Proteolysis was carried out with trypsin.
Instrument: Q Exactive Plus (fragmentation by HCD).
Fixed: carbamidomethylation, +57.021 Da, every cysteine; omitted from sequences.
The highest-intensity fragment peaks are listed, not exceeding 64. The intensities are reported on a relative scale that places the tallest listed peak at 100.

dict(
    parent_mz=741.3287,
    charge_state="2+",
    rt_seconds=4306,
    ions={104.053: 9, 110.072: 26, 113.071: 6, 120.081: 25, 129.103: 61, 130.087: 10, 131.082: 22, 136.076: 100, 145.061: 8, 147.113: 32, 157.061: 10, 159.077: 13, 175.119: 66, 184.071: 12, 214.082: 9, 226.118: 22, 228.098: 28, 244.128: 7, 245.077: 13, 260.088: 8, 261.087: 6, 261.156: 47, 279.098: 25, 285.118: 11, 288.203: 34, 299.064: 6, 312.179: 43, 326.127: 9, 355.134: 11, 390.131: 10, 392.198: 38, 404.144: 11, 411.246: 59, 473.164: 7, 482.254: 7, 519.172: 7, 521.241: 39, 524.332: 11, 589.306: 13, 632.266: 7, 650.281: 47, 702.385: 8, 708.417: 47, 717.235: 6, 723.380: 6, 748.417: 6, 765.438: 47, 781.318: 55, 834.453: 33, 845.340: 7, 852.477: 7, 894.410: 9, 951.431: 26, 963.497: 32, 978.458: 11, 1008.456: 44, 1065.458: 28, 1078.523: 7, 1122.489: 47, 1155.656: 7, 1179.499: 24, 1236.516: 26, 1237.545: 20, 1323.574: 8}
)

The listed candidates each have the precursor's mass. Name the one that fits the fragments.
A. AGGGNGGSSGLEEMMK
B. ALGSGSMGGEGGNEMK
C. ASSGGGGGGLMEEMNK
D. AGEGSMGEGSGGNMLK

C (ASSGGGGGGLMEEMNK). Match counts for b and y ions: 1 for A, 2 for B, 15 for C and 1 for D.

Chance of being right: 0.90
Fragment ions:
104.053  imm. M
129.103  y1-H2O
130.087  y1-NH3
131.082  a2
147.113  y1
159.077  b2
228.098  b3-H2O
244.128  y2-NH3
261.156  y2
285.118  b4-H2O
390.131  internal-MEE
392.198  y3
521.241  y4
632.266  y5-H2O
650.281  y5
781.318  y6
894.410  y7
951.431  y8
1008.456  y9
1065.458  y10
1122.489  y11
1179.499  y12
1236.516  y13
1323.574  y14